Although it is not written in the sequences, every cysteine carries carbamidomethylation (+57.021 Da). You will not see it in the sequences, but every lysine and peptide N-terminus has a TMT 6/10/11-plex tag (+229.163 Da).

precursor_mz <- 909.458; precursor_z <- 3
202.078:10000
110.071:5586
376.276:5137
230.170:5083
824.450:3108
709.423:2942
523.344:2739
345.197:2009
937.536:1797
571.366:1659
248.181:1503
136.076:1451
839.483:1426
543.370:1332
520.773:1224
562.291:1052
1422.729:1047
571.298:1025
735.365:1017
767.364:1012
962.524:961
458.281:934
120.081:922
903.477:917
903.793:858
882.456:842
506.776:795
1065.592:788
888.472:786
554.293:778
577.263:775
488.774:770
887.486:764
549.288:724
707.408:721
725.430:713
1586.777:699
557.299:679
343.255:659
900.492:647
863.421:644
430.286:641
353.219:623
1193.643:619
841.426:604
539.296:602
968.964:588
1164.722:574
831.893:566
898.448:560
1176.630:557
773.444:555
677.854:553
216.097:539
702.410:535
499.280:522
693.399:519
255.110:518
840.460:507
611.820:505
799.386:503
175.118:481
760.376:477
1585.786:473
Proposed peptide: DIIM[Oxidation]ANHTYNDQQIDWFK (70%); alternatively DIIMANH[Oxidation]TYNDQQIDWFK (30%)
Observed mass: 2725.352 Da
Ion assignments for the first candidate: 376.28: y1; 523.34: y2; 709.42: y3; 824.45: y4; 937.54: y5; 1065.59: y6; 1193.64: y7; 1422.73: y9; 1585.79: y10; 345.20: b1; 458.28: b2; 571.37: b3; 903.48: b6; 520.77: b7^2+; 571.30: b8^2+; 767.36: b11^2+; 1176.63: y7-17; 839.48: b6-64; 562.29: b8-18^2+; 430.29: a2; 543.37: a3; 110.07: immonium H; 120.08: immonium F; 136.08: immonium Y; 230.17: cleaved tag; 1586.78: y10 13C

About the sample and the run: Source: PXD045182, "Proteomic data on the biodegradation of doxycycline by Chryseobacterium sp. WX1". The analysed material came from Chryseobacterium sp. P567. Recorded for this sample: strain: WX1; material: cells; time: 24 h; medium: doxycycline degradation medium. The protease used was trypsin. How were the spectra acquired? On Orbitrap Exploris 480, using HCD.